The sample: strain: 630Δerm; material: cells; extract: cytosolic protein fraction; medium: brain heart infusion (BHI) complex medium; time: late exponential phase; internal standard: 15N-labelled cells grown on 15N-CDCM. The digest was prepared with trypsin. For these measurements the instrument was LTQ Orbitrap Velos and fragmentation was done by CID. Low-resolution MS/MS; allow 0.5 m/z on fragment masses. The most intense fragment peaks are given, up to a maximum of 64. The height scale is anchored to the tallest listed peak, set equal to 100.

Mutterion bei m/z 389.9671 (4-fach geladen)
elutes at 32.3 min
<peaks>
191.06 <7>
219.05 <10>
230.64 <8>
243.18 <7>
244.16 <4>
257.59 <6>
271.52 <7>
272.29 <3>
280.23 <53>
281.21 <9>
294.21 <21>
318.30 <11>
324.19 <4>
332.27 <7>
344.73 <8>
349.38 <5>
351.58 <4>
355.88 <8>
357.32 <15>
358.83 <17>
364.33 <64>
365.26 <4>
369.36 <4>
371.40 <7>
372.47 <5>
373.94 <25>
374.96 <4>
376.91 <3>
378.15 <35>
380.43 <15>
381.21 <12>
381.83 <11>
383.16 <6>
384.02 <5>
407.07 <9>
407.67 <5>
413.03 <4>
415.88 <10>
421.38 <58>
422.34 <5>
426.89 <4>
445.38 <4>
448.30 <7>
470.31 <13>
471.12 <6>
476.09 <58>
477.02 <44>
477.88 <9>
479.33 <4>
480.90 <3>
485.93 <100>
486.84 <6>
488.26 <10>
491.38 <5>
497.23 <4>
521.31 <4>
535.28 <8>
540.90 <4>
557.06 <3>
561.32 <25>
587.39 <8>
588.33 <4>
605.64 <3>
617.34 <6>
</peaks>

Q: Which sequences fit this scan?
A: MKEVVENPNAAVKK - 0.99

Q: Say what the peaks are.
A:
294.21,b5^2
357.32,y3-NH3 or y10^3
358.83,b6^2
364.33,y7^2
415.88,b7^2
421.38,y8^2
445.38,y4
470.31,b4-H2O or y13-H2O^3
476.09,y13^3
485.93,y9^2
488.26,b4
587.39,b5
588.33,b5 isotope

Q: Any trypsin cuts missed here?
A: Yes: after K2 and K13 (2 in all).

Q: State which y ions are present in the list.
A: y4, y7, y8, y9 and y13.

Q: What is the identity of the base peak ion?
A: The ion at m/z 485.93 is y9^2, corresponding to the last 9 residues (ENPNAAVKK), charge 2+.